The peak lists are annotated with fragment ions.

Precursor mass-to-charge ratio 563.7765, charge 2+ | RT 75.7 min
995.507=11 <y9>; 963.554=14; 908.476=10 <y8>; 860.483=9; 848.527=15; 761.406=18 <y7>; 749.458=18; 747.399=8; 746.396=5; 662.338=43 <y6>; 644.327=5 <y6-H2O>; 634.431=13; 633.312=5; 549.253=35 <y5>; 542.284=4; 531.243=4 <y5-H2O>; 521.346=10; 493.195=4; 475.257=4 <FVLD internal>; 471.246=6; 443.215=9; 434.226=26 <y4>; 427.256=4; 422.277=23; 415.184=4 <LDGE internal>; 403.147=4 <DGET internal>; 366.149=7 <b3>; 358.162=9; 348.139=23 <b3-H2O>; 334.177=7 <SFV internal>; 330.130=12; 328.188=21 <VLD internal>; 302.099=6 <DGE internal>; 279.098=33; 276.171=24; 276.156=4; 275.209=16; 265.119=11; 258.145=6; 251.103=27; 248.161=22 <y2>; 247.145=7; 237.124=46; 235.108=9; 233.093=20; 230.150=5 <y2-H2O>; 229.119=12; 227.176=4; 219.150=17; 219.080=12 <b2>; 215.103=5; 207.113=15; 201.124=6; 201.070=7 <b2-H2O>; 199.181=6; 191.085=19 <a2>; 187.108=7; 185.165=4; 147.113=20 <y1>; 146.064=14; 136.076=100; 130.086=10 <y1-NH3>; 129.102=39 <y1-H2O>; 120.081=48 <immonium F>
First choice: MSFVLDGETK, 0.99
Mods: none
Formula: C49H79N11O17S
Calculated mass: 1125.5376 Da
Mass error: +0.7 ppm
Intensity explained: 42%
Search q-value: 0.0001
Species: Fusobacterium nucleatum
Probable second peptide in the scan: YDVDLVFKK (2+, m/z 563.81): y2 = 275.21 | b2 = 279.10 | y3 = 422.28 | b4 = 493.20 | y4 = 521.35 | y5 = 634.43 | y6 = 749.46 | y7 = 848.53 | y8 = 963.55

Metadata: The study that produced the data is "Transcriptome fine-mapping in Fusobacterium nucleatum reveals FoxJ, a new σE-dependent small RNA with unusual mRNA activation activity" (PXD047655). Sample organism: Fusobacterium nucleatum subsp. nucleatum ATCC 23726. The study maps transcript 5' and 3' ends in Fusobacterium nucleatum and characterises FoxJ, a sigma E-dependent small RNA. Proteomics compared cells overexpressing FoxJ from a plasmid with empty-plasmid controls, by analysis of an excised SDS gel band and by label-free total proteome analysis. Conditions of this sample: strain: ATCC 23726; material: cells; genome: NZ_CP028109.1. Peptides were produced with trypsin as the protease. Tandem mass spectra were obtained on Orbitrap Fusion by means of HCD fragmentation.